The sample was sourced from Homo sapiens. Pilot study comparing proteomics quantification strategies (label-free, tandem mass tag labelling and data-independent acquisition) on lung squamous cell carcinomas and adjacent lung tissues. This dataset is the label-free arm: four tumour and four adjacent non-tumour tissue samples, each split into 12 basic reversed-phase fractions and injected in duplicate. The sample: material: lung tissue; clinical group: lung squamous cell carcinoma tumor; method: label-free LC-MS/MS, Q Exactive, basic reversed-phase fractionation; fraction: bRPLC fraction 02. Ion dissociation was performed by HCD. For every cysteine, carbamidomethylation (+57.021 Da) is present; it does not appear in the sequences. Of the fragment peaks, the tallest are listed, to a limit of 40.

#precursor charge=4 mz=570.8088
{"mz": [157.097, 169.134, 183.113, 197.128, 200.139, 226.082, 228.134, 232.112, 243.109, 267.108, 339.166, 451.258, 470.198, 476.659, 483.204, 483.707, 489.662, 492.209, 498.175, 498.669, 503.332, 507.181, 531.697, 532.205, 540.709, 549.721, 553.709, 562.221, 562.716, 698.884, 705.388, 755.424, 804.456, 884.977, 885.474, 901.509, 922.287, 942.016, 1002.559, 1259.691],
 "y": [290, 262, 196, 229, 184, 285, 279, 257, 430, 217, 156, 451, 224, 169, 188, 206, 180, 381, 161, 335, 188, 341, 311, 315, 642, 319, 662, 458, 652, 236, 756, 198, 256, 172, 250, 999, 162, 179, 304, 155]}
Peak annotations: y4 = 503.332; y6 +SD = 705.388; y7 +V = 804.456; y8 +P = 901.509; y8²⁺ = 451.258; y9 +T = 1002.559; y11 +EK = 1259.691; y12²⁺ +H = 698.884; y13²⁺ +L = 755.424; y15²⁺ +CV = 884.977; b1 +[Carbamyl]-L = 157.097; y15²⁺ iso1 = 885.474
Best hit: [Carbamyl]-LNQLCVLHEKTPVSDRVTK
Confidence: 99%
Other candidates: n/a
Modified residues: carbamylation on the N-terminus
Elemental formula: C97H166N30O31S
Calculated monoisotopic mass: 2279.2056 Da
Intensity explained: 34%
Protein: Albumin (ALB, P02768)
Protein positions: 481-499
Organism: Homo sapiens
Measured neutral mass: 2279.206 Da
Order not shown by the fragments: N2-L4, C5-V6, E9-K10, S14-D15, R16-K19